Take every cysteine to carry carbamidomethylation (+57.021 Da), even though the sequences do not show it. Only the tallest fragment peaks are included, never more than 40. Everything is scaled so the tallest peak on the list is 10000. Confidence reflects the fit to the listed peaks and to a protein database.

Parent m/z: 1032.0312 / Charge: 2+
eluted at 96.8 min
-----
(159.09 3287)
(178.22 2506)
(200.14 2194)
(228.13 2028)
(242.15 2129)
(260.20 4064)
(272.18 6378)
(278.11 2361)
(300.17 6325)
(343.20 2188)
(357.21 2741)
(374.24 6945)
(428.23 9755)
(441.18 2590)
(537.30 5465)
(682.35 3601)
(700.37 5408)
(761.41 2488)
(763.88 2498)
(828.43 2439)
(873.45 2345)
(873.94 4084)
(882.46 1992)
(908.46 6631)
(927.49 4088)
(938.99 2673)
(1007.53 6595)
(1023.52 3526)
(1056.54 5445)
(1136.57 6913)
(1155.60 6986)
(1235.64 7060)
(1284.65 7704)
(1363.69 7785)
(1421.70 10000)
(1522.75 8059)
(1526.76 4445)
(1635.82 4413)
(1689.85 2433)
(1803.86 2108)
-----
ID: WLQLTHEVEVQYYNIK - 99%
Modifications: none; Neutral mass: 2062.048 Da; Order not fixed by the main ion series: I15-K16
Assigned peaks:
Imm-W: 159.09
internal VQ-CO: 200.14
internal VQ: 228.13
internal LQ: 242.15
y2: 260.20
a2: 272.18
internal YN: 278.11
b2: 300.17
internal QLT: 343.20
y3-NH3: 357.21
y3: 374.24
b3: 428.23
internal YYN: 441.18
y4: 537.30
b11^2+: 682.35
y5: 700.37
b6-H2O: 761.41
b12^2+: 763.88
y6: 828.43
y14-H2O^2+: 873.45
y14-NH3^2+: 873.94
y14^2+: 882.46
b7: 908.46
y7: 927.49
y15^2+: 938.99
b8: 1007.53
precursor-NH3^2+: 1023.52
y8: 1056.54
b9: 1136.57
y9: 1155.60
b10: 1235.64
y10: 1284.65
b11: 1363.69
y11: 1421.70
y12: 1522.75
b12: 1526.76
y13: 1635.82
b14: 1803.86

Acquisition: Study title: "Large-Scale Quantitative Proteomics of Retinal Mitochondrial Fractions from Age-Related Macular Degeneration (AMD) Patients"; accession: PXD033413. Sample: Homo sapiens. The sample: material: retinal pigment epithelium, organelle-enriched fraction; clinical group: early AMD (Minnesota Grading System stage 2). Digest: trypsin. Measurements were performed with Orbitrap Fusion Lumos as the instrument.